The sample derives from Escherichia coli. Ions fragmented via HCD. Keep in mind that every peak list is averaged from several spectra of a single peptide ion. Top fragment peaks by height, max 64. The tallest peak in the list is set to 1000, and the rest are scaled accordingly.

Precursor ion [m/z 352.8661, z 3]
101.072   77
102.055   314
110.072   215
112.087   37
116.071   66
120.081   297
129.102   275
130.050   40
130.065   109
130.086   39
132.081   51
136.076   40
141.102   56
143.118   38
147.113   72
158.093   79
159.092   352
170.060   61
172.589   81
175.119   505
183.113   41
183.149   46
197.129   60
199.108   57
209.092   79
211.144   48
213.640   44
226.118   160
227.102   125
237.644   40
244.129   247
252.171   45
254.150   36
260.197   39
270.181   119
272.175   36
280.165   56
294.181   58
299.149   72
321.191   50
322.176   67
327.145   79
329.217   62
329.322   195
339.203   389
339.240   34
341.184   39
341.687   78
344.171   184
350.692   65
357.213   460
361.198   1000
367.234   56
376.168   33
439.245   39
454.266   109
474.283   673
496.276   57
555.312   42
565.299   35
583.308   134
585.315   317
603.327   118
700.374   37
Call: DKLPELWR
Reliability: confident
Elemental formula: C49H77N13O13; Theoretical neutral mass: 1055.5764 Da; Intensity explained: 67%; Bond coverage: 6 of 7; Protein: DNA-binding transcriptional repressor RacR (racR, P76062); Protein positions: 53-60; Protein's organism: Escherichia coli; Order taken from the database: D1-K2
Annotation: 102.055 imm(E), 112.087 imm(R-17), 158.093 y1-17, 159.092 imm(W), 172.589 y2-17^2, 175.119 y1, 183.149 internal LP-28, 211.144 internal LP, 226.118 b2-18, 227.102 b2-17, 237.644 y3^2, 244.129 b2, 329.217 a3, 339.203 b3-18, 339.240 internal KLP, 341.687 y5-18^2, 344.171 y2-17, 350.692 y5^2, 357.213 b3, 361.198 y2, 454.266 b4, 474.283 y3, 555.312 a5, 565.299 b5-18, 583.308 b5, 585.315 y4-18, 603.327 y4, 700.374 y5